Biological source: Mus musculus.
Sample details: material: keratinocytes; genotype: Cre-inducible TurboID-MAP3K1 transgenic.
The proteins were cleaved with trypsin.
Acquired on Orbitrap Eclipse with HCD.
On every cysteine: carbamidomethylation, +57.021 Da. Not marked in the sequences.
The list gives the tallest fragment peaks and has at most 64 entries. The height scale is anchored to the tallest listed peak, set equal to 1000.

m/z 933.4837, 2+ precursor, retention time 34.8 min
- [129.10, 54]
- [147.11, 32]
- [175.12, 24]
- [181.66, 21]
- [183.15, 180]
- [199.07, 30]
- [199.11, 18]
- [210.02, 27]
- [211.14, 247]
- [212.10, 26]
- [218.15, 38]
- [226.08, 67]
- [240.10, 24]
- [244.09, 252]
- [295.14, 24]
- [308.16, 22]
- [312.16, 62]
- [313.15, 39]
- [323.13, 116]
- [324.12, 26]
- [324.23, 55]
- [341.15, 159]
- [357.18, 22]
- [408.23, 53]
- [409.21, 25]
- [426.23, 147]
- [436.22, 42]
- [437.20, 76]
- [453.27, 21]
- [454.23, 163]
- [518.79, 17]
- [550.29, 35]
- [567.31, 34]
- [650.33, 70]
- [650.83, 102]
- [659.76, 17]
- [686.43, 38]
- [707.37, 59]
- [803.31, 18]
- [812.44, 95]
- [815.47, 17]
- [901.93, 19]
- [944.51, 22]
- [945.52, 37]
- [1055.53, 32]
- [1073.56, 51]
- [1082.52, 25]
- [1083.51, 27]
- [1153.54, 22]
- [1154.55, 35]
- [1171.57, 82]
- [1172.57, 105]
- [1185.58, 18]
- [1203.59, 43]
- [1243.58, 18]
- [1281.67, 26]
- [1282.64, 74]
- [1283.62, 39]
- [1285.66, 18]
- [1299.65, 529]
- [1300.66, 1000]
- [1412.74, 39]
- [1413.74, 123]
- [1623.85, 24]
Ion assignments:
mz,ion
1299.65,y11
244.09,b2
454.23,b4
341.15,b3
426.23,a4
323.13,b3-H2O
650.83,y11 2+ 13C
437.20,b4-NH3
1282.64,y11-NH3
650.33,y11 2+
226.08,b2-H2O
324.23,internal PLL
129.10,y1-H2O
1073.56,y9
436.22,b4-H2O
313.15,a3
1412.74,y12
218.15,y2
686.43,y6
550.29,b5-NH3
567.31,b5
147.11,y1
324.12,b3-NH3
944.51,y8
453.27,internal LLPE
1185.58,y10-NH3
815.47,y7
ID: ENPLLPEEEEQRAIAK (0.99)
Mods: none
Molecular formula: C80H132N22O29
Calculated monoisotopic mass: 1864.9531 Da
Precursor error: -0.1 ppm
Bond coverage: 10 of 15
Source protein: Eukaryotic translation initiation factor 4 gamma 2 (Eif4g2, Q62448)
Protein positions: 189-204
Taxon: Mus musculus